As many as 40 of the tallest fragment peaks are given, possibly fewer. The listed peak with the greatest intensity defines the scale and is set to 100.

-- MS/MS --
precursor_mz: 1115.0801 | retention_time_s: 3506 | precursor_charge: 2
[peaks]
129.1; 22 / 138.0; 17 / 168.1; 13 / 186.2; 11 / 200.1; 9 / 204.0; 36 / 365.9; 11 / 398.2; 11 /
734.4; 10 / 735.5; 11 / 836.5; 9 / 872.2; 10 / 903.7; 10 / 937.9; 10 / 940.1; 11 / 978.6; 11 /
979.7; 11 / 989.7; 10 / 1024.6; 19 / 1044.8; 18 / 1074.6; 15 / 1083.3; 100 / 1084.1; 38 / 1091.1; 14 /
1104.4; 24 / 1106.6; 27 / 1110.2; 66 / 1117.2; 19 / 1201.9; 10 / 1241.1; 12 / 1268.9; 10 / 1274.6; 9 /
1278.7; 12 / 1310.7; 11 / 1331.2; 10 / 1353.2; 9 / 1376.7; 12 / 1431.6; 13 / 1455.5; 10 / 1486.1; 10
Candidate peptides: {"AQVVVTVKDM(+15.99)NDNAPTIEIR": "low", "HRSSISGPFPPSSSLHSVPPR": "very low"}
Neutral mass: 2228.146 Da
Marked peaks (best match): b2 200.1; b4 398.2

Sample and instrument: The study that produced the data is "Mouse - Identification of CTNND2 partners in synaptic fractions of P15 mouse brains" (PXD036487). Origin (species): Mus musculus. Conditions of this sample: strain: Swiss; material: brain synaptic membrane fraction; time: postnatal day 15. The sample was digested using trypsin. Note that the data were acquired on Orbitrap Fusion with HCD fragmentation. Fragment tolerance: 0.5 m/z.